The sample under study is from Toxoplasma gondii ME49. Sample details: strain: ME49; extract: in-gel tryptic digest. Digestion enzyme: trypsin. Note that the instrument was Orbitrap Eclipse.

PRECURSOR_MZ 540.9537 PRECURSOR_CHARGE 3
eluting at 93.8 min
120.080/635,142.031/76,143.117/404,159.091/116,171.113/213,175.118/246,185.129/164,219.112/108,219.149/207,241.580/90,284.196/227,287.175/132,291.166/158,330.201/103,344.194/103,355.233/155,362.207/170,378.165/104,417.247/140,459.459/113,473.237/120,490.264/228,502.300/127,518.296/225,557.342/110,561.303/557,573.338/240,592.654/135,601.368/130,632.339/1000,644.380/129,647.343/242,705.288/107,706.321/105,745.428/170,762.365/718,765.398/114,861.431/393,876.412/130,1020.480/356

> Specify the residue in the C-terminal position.
That is lysine (K).

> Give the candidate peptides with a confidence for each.
AVLAFVDC[+57.0215]LAAQASGK
Assignment confidence: 0.99

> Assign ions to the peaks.
y3: 291.166
y4: 362.207
y5: 490.264
y6: 561.303
y7: 632.339
y8: 745.428
y10: 1020.480
b2: 171.113
b3: 284.196
b4: 355.233
b5: 502.300
b6: 601.368
b8: 876.412
y4-H2O: 344.194
y5-NH3: 473.237
a2: 143.117
int. LA: 185.129
int. AF: 219.112
imm(F): 120.080